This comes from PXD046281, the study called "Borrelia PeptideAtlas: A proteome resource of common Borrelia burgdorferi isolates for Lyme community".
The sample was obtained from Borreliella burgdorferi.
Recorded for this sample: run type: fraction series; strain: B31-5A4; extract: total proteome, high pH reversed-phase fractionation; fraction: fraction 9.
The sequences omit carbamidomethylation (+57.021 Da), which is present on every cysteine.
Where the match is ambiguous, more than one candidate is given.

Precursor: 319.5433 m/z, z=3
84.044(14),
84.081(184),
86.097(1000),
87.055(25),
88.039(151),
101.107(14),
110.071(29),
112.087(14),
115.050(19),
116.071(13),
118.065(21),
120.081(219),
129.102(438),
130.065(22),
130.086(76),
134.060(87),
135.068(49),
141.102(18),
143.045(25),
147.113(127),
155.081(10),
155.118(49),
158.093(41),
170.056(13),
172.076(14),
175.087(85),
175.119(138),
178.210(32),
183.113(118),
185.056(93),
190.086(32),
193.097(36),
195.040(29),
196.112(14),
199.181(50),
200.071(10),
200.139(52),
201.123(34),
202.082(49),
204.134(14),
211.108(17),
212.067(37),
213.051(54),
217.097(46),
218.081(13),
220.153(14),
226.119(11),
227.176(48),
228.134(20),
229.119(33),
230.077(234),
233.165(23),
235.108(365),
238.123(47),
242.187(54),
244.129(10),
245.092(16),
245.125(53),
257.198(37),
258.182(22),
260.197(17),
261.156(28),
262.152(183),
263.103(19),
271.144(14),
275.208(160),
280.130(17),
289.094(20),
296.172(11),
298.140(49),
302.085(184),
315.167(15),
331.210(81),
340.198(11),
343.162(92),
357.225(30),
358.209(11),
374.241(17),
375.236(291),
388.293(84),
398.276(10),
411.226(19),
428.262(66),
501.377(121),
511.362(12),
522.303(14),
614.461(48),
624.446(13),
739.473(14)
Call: NLN[Deamidated]IIIKK (55%); N[Deamidated]LNIIIKK (45%)
The doubt is over which residue is modified.
Fragment matches (first sequence): 84.08 -> imm K-NH3, 86.10 -> imm L/I, 87.06 -> a1, 101.11 -> imm K, 129.10 -> y1-H2O, 130.09 -> y1-NH3, 147.11 -> y1, 200.14 -> a2, 211.11 -> b2-NH3, 228.13 -> b2, 257.20 -> y2-H2O, 258.18 -> y2-NH3, 275.21 -> y2, 315.17 -> a3, 343.16 -> b3, 388.29 -> y3, 501.38 -> y4, 614.46 -> y5